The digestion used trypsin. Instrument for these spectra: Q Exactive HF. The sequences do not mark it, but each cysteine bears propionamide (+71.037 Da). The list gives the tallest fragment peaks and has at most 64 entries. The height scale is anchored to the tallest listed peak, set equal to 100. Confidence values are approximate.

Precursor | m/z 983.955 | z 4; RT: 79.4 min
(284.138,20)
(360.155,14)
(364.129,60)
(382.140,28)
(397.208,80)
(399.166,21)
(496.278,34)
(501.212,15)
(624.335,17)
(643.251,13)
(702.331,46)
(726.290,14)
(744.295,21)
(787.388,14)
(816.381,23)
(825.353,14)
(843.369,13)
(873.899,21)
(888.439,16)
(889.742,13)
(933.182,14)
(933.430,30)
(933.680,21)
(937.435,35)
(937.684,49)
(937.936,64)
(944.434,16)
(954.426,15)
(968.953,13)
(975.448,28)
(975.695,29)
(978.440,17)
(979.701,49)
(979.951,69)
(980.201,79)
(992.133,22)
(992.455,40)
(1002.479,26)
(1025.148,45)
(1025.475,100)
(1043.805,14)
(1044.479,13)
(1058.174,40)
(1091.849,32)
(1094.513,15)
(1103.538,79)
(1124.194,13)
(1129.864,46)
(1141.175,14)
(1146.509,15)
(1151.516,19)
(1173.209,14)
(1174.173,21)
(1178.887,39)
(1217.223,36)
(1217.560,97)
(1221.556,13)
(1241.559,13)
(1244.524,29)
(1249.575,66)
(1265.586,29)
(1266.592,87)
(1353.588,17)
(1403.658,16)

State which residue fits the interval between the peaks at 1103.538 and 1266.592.
The residue mass of tyrosine (Y) is 163.063, which matches the gap of 163.054.

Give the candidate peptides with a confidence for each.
{"WPDFNTVVIRPQEQEMTDDLDHYTNTYQVYSK": "99%"}

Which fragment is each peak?
b2: 284.138
int PDF: 360.155
y3: 397.208
b3: 399.166
y4: 496.278
y5: 624.335
b5-NH3: 643.251
y11++: 702.331
b6-NH3: 744.295
y6: 787.388
y13++: 816.381
b7-NH3: 843.369
y14++: 873.899
y7: 888.439
b22+++: 889.742
y31++++: 937.435
y31++++ iso1: 937.684
y31++++ iso2: 937.936
y23+++: 954.426
precursor-NH3++++: 979.701
precursor-NH3++++ iso1: 979.951
precursor-NH3++++ iso2: 980.201
y24+++: 992.133
y8: 1002.479
y25+++: 1025.148
y25+++ iso1: 1025.475
y26+++: 1058.174
y27+++: 1091.849
y9: 1103.538
y28+++: 1129.864
b28+++: 1146.509
b19++: 1151.516
y29+++: 1178.887
y30+++: 1217.223
y30+++ iso1: 1217.560
y31+++: 1249.575
b21++: 1265.586
y10: 1266.592
y11: 1403.658